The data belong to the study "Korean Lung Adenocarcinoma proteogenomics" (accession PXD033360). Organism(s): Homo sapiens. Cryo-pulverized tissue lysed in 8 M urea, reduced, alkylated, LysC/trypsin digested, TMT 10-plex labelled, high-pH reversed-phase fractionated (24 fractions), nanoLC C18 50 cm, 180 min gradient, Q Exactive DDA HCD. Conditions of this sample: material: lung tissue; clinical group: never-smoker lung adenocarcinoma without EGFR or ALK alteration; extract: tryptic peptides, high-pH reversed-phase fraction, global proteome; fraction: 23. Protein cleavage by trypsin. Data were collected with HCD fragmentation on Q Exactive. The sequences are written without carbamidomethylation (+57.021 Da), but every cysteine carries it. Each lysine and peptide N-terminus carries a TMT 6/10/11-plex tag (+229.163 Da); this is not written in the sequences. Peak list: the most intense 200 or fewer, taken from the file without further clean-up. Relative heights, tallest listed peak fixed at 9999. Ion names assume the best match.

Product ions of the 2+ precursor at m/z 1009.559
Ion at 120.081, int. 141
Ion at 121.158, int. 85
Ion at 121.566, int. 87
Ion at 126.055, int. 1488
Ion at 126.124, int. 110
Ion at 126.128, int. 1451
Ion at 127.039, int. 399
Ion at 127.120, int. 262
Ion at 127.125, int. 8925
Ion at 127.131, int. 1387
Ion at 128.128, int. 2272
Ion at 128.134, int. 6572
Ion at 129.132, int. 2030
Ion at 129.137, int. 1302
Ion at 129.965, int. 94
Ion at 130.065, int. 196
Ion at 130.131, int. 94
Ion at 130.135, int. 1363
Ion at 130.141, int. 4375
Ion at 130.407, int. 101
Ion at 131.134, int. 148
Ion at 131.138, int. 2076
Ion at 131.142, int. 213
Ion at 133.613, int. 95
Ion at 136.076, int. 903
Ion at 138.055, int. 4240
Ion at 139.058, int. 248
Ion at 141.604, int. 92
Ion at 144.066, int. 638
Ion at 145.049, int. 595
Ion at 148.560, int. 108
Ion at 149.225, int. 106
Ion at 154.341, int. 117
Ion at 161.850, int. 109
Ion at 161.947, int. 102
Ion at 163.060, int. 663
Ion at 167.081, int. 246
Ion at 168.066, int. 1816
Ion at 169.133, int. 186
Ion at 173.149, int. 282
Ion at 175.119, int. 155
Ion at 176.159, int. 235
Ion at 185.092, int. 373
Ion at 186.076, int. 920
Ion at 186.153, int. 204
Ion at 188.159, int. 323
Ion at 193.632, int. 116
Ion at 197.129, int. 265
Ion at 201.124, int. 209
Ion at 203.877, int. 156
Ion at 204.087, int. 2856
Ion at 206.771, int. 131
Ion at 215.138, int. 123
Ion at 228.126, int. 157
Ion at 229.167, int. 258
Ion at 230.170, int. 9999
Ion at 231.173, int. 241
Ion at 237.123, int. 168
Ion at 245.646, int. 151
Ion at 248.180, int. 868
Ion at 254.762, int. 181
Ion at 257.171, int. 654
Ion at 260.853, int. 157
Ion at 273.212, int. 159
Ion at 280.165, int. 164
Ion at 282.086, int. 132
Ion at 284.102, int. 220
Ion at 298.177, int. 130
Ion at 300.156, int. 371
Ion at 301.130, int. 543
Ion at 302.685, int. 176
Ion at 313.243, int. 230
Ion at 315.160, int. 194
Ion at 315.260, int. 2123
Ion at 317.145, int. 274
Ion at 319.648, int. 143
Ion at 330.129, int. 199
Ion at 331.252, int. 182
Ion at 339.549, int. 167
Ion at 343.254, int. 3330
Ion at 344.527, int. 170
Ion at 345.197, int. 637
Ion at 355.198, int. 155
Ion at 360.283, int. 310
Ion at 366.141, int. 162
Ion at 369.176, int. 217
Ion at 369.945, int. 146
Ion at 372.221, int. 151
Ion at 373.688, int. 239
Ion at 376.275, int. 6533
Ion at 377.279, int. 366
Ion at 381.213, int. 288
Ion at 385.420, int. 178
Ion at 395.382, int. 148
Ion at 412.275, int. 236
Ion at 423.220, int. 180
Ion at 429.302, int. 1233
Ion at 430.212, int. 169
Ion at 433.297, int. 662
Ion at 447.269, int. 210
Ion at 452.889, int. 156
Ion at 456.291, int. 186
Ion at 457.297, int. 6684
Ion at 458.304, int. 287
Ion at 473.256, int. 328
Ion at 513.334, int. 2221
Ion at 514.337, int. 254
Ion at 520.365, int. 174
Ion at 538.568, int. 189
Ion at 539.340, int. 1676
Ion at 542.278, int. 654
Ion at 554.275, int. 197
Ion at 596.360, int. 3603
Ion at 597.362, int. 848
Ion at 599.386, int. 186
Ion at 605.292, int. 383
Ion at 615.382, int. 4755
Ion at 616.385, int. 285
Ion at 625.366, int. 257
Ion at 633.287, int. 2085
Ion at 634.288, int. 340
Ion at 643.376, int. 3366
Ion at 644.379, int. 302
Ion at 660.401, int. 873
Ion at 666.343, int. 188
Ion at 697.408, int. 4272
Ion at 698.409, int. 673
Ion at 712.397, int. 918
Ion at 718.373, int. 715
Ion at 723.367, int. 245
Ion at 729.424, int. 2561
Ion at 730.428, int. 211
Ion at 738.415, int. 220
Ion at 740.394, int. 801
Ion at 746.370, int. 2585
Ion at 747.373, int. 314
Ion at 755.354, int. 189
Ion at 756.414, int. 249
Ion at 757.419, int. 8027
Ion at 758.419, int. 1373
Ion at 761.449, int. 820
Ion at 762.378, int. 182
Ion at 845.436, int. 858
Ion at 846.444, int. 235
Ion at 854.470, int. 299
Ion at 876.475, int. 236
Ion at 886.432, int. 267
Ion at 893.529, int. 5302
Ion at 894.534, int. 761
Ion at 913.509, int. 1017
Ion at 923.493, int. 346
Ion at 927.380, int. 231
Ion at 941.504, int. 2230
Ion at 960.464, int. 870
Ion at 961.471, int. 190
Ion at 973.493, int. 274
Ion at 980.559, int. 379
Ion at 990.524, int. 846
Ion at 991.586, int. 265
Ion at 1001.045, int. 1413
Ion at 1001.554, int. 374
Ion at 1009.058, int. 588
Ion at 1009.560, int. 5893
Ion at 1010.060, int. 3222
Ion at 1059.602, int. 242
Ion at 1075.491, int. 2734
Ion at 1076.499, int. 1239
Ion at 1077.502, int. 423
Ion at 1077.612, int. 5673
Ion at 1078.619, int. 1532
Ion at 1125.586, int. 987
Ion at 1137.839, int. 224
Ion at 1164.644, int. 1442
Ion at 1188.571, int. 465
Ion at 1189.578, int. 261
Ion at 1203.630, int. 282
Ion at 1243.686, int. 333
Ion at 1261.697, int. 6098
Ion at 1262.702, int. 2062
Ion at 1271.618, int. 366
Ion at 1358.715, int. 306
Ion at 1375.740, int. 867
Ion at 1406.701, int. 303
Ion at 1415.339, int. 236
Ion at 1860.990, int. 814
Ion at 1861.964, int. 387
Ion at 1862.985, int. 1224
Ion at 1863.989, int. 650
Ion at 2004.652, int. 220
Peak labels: 376.275 y1 +K | 539.340 y2 +Y | 596.360 y3 +G | 697.408 y4 +T | 893.529 y6 +PV | 980.559 y7 +S | 1077.612 y8 +P | 1164.644 y9 +S | 1261.697 y10 +P | 1375.740 y11 +N | 343.254 b1 +L | 457.297 b2 +N | 643.376 b3 +W | 757.419 b4 +N | 854.470 b5 +P | 941.504 b6 +S | 1125.586 b8 +PS | 1059.602 y8-H2O | 1243.686 y10-H2O | 1358.715 y11-NH3 | 625.366 b3-H2O | 740.394 b4-NH3 | 923.493 b6-H2O | 315.260 a1 | 429.302 a2 | 615.382 a3 | 729.424 a4 | 913.509 a6 | 1001.045 p-NH3++ | 1009.560 p++ | 167.081 internal PS-H2O | 169.133 internal PV-CO | 185.092 internal PS | 197.129 internal PV | 201.124 internal VT | 280.165 internal PVT-H2O | 298.177 internal PVT | 301.130 internal NW | 355.198 internal PVTG | 369.176 internal PSPS | 381.213 internal PSPV | 136.076 immonium Y | 230.170 tag ion | 126.124 reporter ion | 126.128 reporter ion | 127.120 reporter ion | 127.125 reporter ion | 127.131 reporter ion | 128.128 reporter ion | 128.134 reporter ion | 129.132 reporter ion | 129.137 reporter ion | 130.131 reporter ion | 130.135 reporter ion | 130.141 reporter ion | 131.134 reporter ion | 131.138 reporter ion | 131.142 reporter ion | 231.173 tag ion isotope | 377.279 y1 isotope | 458.304 b2 isotope | 597.362 y3 isotope | 616.385 a3 isotope | 644.379 b3 isotope | 698.409 y4 isotope | 730.428 a4 isotope | 758.419 b4 isotope | 894.534 y6 isotope | 1001.554 p-NH3++ isotope | 1010.060 p++ isotope | 1078.619 y8 isotope | 1262.702 y10 isotope
Rank 1: LNWNPSPSPVTGYK 99%
Chemical formula: C88[13C]8H146N20[15N]2O25; Calculated monoisotopic mass: 2017.1039 Da; Explained intensity: 72%; Bonds covered: 12 of 13; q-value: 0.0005; Protein's organism: Homo sapiens; Precursor neutral mass: 2017.103 Da; Stretches of unproven order: P9-V10